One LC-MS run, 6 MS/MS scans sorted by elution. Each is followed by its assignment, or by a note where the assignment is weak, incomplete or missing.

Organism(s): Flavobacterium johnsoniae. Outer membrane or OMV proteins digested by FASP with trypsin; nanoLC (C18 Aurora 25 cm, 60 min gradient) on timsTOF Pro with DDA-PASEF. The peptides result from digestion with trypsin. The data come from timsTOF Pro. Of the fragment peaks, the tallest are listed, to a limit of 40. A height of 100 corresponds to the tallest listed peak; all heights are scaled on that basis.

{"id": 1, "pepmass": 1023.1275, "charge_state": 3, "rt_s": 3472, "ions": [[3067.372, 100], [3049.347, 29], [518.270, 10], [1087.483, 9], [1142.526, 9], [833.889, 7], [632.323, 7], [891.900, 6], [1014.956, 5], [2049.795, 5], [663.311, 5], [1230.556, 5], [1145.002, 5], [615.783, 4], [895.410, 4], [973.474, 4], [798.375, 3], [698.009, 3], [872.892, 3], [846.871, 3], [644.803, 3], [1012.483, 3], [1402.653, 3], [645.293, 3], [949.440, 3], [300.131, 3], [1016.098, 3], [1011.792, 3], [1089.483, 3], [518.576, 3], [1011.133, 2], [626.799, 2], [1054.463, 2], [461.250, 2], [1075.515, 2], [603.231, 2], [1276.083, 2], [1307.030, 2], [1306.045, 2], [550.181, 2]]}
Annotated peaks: 461.25 (y4) | 518.27 (y5) | 632.32 (y6) | 1142.53 (y10) | 872.89 (y17^2) | 1306.05 (y24^2) | 1075.52 (b9) | 798.38 (b14^2) | 833.89 (b15^2) | 1087.48 (b20^2) | 1145.00 (b21^2) | 3067.37 (precursor)
Interpretation: TVQKPEYDNFTGTNADGSTFDFNGNTAR
Conf.: strong
Mods: none
Precursor mass error: +0.5 ppm
Bond coverage: 11 of 27
Stretches of unproven order: T1-K4, P5-N9, F10-T11, G12-N14, D16-S18, T19-F20, N25-R28

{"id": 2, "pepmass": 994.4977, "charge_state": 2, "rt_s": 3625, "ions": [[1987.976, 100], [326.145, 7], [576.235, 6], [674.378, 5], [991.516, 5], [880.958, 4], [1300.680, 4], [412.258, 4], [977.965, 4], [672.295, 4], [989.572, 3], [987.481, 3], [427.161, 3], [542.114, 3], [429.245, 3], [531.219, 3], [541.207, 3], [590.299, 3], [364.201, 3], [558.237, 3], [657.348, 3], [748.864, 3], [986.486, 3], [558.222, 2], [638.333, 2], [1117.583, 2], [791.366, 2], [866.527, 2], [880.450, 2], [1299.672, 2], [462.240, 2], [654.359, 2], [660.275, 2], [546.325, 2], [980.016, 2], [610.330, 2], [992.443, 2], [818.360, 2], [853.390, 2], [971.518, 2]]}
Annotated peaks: 546.33 (y5) | 674.38 (y6) | 1299.67 (y11) | 880.45 (y15^2) | 326.15 (b3) | 576.24 (b5) | 657.35 (y6-NH3) | 971.52 (y9-H2O) | 558.24 (b5-H2O) | 672.30 (b6-NH3) | 1987.98 (precursor) | 880.96 (y15^2 M+1)
Interpretation: NNPYSIYFVTDQN(deam)GKVK
Conf.: moderate

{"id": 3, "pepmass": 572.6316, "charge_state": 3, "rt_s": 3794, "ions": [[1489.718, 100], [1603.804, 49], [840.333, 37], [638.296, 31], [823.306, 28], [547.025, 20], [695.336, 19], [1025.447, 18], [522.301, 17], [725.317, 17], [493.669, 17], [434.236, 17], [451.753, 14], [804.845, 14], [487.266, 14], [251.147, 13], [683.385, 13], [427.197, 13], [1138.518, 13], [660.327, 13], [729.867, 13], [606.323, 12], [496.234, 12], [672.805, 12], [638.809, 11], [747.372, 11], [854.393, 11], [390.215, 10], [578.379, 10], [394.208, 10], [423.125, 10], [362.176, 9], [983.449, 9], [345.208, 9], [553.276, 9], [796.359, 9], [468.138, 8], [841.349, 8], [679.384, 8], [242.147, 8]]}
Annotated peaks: 796.36 (y7) | 427.20 (y8^2) | 1025.45 (y10) | 1138.52 (y11) | 638.30 (y12^2) | 1489.72 (y14) | 451.75 (b9-H2O^2)
Interpretation: IITIHLGN(deam)GC(cam)SMTAVK
Conf.: moderate

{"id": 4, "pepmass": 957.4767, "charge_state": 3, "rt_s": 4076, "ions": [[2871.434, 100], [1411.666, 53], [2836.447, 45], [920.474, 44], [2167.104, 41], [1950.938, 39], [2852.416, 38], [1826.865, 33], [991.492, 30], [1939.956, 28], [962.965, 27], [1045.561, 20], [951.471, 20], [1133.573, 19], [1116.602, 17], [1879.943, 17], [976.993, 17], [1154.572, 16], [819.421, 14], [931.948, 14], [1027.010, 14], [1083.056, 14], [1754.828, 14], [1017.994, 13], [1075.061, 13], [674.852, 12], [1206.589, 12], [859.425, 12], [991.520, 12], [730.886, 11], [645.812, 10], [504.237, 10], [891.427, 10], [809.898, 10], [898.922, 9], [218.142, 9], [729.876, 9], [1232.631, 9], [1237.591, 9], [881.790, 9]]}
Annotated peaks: 504.24 (y5) | 819.42 (y8) | 920.47 (y9) | 991.49 (y10) | 1154.57 (y11) | 1754.83 (y18) | 962.97 (y20^2) | 1045.56 (b9) | 1116.60 (b10) | 729.88 (b14^2) | 1879.94 (b18) | 1950.94 (b19) | 1083.06 (b21^2) | 1133.57 (b22^2) | 931.95 (b18-NH3^2) | 1017.99 (b20-NH3^2) | 951.47 (precursor-H2O^3)
Interpretation: KFNLSNEIVAN(deam)GGLNGSYATITTADGNK
Conf.: weak
Alternative assignments: KFNLSNEIVANGGLN(deam)GSYATITTADGNK - very weak
Too few site-determining ions to place the modification firmly.
Source protein: Quinol:cytochrome c oxidoreductase iron-sulfur protein (SAMN05444388_101280, A0A1M5G6W1)
Taxon: Flavobacterium johnsoniae

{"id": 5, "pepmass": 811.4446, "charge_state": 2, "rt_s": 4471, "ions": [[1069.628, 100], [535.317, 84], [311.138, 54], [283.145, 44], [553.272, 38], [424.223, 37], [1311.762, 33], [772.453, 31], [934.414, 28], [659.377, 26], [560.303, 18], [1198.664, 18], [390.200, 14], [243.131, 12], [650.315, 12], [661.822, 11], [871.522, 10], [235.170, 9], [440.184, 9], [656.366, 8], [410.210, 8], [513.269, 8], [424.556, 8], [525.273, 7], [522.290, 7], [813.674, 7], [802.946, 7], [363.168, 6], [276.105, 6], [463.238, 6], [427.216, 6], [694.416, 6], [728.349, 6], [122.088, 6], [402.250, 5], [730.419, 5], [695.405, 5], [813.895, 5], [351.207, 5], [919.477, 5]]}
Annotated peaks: 560.30 (y5) | 659.38 (y6) | 772.45 (y7) | 871.52 (y8) | 1069.63 (y10) | 535.32 (y10^2) | 1198.66 (y11) | 1311.76 (y12) | 311.14 (b2) | 424.22 (b3) | 553.27 (b4) | 650.32 (b5) | 283.15 (a2) | 525.27 (a4) | 802.95 (precursor-NH3^2) | 390.20 (internal-FIE) | 427.22 (internal-EPTV)
Interpretation: YFIEPTVIVTTNPK
Conf.: very strong
Mods: none
Precursor mass error: -1.0 ppm
Bond coverage: 8 of 13
Stretches of unproven order: Y1-F2, T10-K14

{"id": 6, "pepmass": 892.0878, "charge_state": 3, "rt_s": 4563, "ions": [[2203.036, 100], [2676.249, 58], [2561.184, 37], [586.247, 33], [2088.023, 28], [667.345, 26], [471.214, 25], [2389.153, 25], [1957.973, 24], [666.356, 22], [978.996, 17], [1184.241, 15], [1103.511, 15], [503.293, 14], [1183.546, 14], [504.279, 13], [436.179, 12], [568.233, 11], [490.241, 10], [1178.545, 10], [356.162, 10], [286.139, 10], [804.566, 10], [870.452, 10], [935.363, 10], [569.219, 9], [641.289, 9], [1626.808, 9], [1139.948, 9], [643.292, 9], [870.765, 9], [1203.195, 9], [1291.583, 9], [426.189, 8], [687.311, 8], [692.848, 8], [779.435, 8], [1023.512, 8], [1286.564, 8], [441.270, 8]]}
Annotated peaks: 503.29 (y5) | 666.36 (y6) | 779.44 (y7) | 1023.51 (y9) | 692.85 (y12^2) | 1626.81 (y14) | 870.45 (y15^2) | 1957.97 (y17) | 2561.18 (y23) | 286.14 (b3) | 471.21 (b5) | 586.25 (b6) | 935.36 (b9) | 568.23 (b6-H2O) | 569.22 (b6-NH3)
Interpretation: LGDNADMAM(ox)IELVDFN(deam)ELYNGGKK
Conf.: weak
Alternative assignments: LGDNADMAM(ox)IELVDFNELYN(deam)GGKK - very weak; LGDNADM(ox)AMIELVDFN(deam)ELYNGGKK - very weak
Too few site-determining ions to place the modification firmly.
Source protein: Large ribosomal subunit protein bL17 (rplQ, A5FN14)
Taxon: Flavobacterium johnsoniae